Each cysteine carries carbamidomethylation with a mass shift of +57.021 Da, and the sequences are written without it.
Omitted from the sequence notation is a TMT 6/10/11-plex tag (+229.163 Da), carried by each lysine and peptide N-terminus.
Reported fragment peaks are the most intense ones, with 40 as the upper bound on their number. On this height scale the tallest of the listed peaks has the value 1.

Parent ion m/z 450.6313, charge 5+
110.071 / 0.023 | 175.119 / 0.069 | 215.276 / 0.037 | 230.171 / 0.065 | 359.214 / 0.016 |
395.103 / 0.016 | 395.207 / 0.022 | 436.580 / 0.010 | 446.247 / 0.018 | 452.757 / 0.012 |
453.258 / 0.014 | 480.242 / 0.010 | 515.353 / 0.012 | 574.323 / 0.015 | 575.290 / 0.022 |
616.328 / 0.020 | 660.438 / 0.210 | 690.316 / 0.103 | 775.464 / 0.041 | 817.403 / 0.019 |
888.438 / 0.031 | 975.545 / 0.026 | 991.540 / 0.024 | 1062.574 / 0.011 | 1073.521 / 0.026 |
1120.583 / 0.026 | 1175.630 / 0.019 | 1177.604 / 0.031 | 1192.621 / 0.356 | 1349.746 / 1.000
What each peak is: y_1 = 175.119, cleaved tag = 230.171, y_5(2+) = 452.757, b_7(2+) = 480.242, b_3 = 616.328, b_5 = 817.403, b_6 = 888.438, y_6 = 975.545, y_7 = 1062.574, b_8 = 1073.521
Top candidate: RDDNSAANNSANEKER
Reliability: 0.90
Mods: only the fixed ones | Calculated mass: 2248.1198 Da | Explained intensity: 13% | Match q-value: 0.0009 | Protein: Eukaryotic translation initiation factor 4 gamma 2 (EIF4G2, P78344) | Position in protein: 58-73

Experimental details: Species sampled: Homo sapiens. Conditions of this sample: strain: iPSC line with NKX2-1 GFP and SFTPC tdTomato reporters; material: iPSC-derived alveolar epithelial type 2 cells; genotype: doxycycline-inducible KRAS G12D in AAVS1; extract: whole proteome; tmt mix: doxycycline vs vehicle. Digestion protease: trypsin. The measurements were made on Q Exactive HF-X. Where isotope peaks gave a fragment's charge, it was converted to its singly charged m/z.